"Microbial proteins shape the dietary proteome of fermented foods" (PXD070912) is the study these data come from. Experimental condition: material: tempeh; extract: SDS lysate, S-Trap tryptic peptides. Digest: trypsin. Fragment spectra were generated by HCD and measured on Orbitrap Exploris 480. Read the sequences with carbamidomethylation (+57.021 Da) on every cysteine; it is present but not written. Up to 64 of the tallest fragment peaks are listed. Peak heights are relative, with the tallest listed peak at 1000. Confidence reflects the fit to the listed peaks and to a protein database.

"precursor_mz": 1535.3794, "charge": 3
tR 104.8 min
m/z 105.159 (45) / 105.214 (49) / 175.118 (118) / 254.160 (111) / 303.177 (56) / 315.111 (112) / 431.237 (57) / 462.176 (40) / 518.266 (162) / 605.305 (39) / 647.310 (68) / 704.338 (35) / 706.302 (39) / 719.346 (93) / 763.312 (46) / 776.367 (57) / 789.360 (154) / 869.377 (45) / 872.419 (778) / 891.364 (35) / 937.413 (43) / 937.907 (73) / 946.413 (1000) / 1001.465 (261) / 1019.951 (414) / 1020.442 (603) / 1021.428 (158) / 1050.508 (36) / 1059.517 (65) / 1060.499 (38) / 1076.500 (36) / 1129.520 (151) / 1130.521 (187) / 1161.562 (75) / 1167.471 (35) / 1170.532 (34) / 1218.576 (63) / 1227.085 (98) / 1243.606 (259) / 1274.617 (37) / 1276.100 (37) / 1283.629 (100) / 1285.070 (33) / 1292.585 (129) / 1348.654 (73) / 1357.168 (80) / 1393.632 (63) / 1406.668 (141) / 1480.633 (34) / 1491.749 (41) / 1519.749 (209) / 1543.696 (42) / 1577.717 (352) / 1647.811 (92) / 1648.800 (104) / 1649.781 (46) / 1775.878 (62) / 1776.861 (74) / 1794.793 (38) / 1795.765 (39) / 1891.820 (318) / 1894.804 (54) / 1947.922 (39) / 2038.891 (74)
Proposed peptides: {"RPSYTNGPQEIYIQQGN(deam)GIFGMIFPGCPSTYQEPQESQQR": "strong, 85%", "RPSYTNGPQEIYIQQ(deam)GNGIFGMIFPGCPSTYQEPQESQQR": "very weak, 5%"}
The fragments leave the site open.
Molecular formula: C201H299N55O66S2
Explained intensity: 78%
Cleavages seen: 28 of 39
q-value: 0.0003
Precursor neutral mass: 4603.116 Da
Residues the ladder does not order: R1-P2, S3-T5, P8-E10, G16-N17, G18-I19, P25-G26, P28-S29, Q32-E33, P34-Q35
Explained peaks, taking the likeliest candidate: 175.118 y1 | 254.160 b2 | 303.177 y2 | 315.111 internal PGC | 431.237 y3 | 518.266 y4 | 605.305 b5 | 647.310 y5 | 706.302 internal PSTYQE | 719.346 b6 | 776.367 b7 | 789.360 y13(2+) | 869.377 y14(2+) | 872.419 y7 | 937.413 y16-H2O(2+) | 937.907 y16-NH3(2+) | 946.413 y16(2+) | 1019.951 y17(2+) | 1050.508 b19-H2O(2+) | 1059.517 b19(2+) | 1076.500 y18(2+) | 1129.520 y9 | 1130.521 b10 | 1161.562 b21(2+) | 1170.532 y20(2+) | 1218.576 b22-NH3(2+) | 1227.085 b22(2+) | 1243.606 b11 | 1274.617 b23-H2O(2+) | 1283.629 b23(2+) | 1292.585 y10 | 1348.654 b24-NH3(2+) | 1357.168 b24(2+) | 1393.632 y11 | 1406.668 b12 | 1491.749 a13 | 1519.749 b13 | 1577.717 y13 | 1647.811 b14 | 1648.800 b14 isotope | 1775.878 b15 | 1891.820 y16 | 1947.922 b17 | 2038.891 y17